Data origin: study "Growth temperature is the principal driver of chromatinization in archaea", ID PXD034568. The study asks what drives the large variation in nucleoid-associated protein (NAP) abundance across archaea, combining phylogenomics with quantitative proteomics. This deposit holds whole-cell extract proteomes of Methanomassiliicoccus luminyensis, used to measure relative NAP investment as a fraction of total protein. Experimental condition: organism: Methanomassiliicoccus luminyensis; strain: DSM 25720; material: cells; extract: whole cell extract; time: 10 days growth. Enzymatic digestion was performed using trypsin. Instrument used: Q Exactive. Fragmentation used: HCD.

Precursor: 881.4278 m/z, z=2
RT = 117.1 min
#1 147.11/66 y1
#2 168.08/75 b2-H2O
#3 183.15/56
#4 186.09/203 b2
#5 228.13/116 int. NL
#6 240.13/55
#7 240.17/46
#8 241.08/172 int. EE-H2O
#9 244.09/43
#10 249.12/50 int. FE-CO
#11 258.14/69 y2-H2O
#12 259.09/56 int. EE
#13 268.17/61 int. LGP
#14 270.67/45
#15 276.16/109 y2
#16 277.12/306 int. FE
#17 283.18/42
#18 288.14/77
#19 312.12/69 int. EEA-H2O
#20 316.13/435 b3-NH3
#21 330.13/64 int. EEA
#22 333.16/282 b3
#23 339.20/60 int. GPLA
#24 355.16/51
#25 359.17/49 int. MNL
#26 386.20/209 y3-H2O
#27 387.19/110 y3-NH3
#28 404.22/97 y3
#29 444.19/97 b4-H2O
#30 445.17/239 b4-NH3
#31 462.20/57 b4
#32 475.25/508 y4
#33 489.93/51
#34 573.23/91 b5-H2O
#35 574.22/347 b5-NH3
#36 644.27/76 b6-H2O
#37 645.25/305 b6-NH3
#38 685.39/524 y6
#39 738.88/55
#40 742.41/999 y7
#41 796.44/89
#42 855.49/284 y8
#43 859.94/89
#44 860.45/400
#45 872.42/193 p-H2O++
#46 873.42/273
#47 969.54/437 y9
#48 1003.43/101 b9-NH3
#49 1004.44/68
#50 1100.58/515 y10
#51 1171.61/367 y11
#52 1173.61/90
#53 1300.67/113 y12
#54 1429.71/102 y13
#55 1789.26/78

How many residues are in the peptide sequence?
It has 16 residues.

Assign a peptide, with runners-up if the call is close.
1. QGFEEAMNLGPLAQEK (confident)

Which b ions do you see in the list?
b2, b3 and b4.

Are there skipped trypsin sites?
None.

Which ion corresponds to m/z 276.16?
For m/z 276.16, the assignment is y2: the last 2 residues (EK), charge 1+.

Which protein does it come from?
Elongation factor 2 (fusA, A0A8J8TED6, Candidatus Methanomassiliicoccus), residues 565 to 580.